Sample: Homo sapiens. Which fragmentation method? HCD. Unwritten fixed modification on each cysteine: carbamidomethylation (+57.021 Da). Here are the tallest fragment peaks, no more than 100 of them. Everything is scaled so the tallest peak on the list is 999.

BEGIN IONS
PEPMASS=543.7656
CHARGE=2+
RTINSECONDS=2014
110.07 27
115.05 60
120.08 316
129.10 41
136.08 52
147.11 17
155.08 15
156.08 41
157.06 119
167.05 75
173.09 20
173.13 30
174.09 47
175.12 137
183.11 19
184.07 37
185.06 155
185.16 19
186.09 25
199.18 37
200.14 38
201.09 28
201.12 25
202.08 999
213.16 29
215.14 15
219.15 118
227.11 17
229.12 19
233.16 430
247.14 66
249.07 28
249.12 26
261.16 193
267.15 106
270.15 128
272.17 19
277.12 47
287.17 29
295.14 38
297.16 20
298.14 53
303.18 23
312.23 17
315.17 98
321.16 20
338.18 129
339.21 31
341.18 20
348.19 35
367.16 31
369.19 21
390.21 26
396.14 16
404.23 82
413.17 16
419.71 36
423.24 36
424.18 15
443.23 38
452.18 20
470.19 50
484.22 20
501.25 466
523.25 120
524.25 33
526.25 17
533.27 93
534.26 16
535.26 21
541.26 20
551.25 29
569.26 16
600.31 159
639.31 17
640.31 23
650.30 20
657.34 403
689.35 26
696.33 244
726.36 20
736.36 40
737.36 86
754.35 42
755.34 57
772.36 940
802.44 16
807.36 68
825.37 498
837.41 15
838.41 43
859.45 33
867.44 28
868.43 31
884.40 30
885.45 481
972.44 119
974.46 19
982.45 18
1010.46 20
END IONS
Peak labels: 136.08 imm Y, 174.09 a2, 175.12 y1, 184.07 b2-H2O, 185.06 b2-NH3, 201.12 internal-LN(+0.98)-CO, 202.08 b2, 229.12 internal-LN(+0.98), 287.17 a3, 297.16 b3-H2O, 298.14 b3-NH3, 315.17 b3, 321.16 y2-NH3, 338.18 y2, 413.17 b4-NH3, 443.23 y7++, 470.19 b5-NH3, 484.22 y3-NH3, 501.25 y3, 569.26 b6-NH3, 600.31 y4, 640.31 y5-NH3, 657.34 y5, 755.34 y6-NH3, 772.36 y6, 868.43 y7-NH3, 885.45 y7, 982.45 y8-NH3
Candidates:
  SNLN(+0.98)GVYYR, probability 0.99
Modified residues: deamidation on N4
Formula: C48H71N13O16
Share of listed intensity explained: 51%
Bonds covered: 7 of 8
Protein: Angiopoietin-related protein 7 (ANGPTL7, O43827)